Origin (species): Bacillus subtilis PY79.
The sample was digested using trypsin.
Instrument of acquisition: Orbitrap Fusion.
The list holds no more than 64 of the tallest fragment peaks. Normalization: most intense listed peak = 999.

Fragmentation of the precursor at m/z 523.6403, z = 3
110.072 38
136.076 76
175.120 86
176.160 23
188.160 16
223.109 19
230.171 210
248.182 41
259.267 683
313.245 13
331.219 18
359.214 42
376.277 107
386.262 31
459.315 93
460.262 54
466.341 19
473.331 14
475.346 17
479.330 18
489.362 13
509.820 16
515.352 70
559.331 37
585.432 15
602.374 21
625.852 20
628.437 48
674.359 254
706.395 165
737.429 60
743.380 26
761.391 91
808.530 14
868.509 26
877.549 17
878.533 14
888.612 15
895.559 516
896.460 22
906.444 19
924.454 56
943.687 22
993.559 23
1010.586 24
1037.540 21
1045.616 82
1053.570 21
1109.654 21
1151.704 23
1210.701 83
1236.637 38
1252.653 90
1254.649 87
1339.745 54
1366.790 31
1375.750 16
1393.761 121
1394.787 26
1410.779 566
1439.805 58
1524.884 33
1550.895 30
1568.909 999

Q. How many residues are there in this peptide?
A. A total of 9 residues.

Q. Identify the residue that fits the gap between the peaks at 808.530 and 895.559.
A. Observed difference: 87.029. Matching residue: serine (S). Residue mass: 87.032.

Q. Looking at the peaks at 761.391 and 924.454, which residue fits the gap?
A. Spacing 163.063 -> tyrosine (Y), residue mass 163.063.

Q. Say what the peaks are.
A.
136.076,immonium Y
175.120,y_1
230.171,cleaved tag
331.219,a_1
359.214,b_1
460.262,b_2
515.352,y_2-NH3
559.331,b_3
628.437,y_3-NH3
674.359,b_4
743.380,b_5-H2O
761.391,b_5
808.530,y_4
877.549,y_5-H2O
878.533,y_5-NH3
895.559,y_5
896.460,a_6
906.444,b_6-H2O
924.454,b_6
993.559,y_6-NH3
1010.586,y_6
1037.540,b_7
1109.654,y_7
1210.701,y_8
1394.787,b_8
1568.909,p

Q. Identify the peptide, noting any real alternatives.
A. (tmt)-ETVDSYIK(tmt)R
Match confidence: confident, 99%

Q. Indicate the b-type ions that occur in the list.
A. b1, b2, b3, b4, b5, b6, b7 and b8.